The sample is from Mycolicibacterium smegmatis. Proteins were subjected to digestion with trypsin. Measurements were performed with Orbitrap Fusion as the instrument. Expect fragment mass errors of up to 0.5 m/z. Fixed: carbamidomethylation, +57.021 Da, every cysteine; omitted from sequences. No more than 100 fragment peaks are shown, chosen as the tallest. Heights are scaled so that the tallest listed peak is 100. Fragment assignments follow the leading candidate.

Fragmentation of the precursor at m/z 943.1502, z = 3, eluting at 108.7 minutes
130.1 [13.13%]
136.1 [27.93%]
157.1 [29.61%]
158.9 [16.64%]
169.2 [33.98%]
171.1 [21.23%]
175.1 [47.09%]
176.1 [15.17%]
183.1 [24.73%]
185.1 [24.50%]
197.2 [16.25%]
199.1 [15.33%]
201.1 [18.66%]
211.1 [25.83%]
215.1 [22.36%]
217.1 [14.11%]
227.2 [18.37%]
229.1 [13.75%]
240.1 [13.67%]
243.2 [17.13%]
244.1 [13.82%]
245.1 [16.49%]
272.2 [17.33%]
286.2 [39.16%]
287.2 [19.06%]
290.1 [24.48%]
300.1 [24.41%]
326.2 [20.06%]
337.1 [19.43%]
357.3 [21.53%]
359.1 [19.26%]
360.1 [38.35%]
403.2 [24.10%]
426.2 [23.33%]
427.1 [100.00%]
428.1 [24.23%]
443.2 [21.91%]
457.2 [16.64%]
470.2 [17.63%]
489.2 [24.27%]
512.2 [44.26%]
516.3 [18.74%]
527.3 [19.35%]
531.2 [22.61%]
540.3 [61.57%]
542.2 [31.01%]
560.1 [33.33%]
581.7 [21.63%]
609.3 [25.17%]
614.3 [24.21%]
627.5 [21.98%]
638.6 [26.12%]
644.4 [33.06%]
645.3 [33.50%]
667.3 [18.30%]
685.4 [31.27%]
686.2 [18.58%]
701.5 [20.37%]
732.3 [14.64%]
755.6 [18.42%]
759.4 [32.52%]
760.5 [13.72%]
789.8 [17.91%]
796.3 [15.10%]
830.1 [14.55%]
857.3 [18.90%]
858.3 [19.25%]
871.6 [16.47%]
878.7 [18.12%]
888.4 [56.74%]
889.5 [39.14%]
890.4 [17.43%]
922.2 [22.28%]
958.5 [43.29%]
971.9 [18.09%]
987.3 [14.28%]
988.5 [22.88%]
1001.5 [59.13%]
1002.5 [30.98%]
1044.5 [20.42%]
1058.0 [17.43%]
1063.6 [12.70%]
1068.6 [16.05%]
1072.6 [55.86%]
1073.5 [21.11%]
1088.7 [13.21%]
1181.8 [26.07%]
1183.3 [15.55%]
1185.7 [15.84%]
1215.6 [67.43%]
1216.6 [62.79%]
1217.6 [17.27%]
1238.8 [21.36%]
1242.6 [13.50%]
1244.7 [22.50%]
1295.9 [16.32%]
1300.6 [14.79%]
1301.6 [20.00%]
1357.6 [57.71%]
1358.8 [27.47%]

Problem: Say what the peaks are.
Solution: 175.1 [y1] | 290.1 [y2] | 403.2 [y3] | 516.3 [y4] | 644.4 [y5] | 759.4 [y6] | 888.4 [y7] | 1001.5 [y8] | 1072.6 [y9] | 1185.7 [y10] | 1300.6 [y11] | 185.1 [b2] | 286.2 [b3] | 614.3 [b6] | 685.4 [b7] | 1044.5 [b10] | 1244.7 [b12] | 878.7 [b17++] | 755.6 [b15-H2O++] | 157.1 [a2 or y1-H2O] | 1357.6 [y12 or b13] | 760.5 [y6 isotope] | 889.5 [y7 isotope] | 1002.5 [y8 isotope] | 1073.5 [y9 isotope]

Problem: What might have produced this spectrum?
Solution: ALTEQAAPFDEALLGDLALEDQLLDR - confident, 99%

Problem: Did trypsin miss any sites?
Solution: No missed cleavages.

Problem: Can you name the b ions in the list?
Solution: b2, b3, b6, b7, b10, b12 and b17.

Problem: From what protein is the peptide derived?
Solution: Ferritin-like domain-containing protein (MSMEI_3340, I7FM56), residues 99 to 124; it is shared, with other genes numbering 1.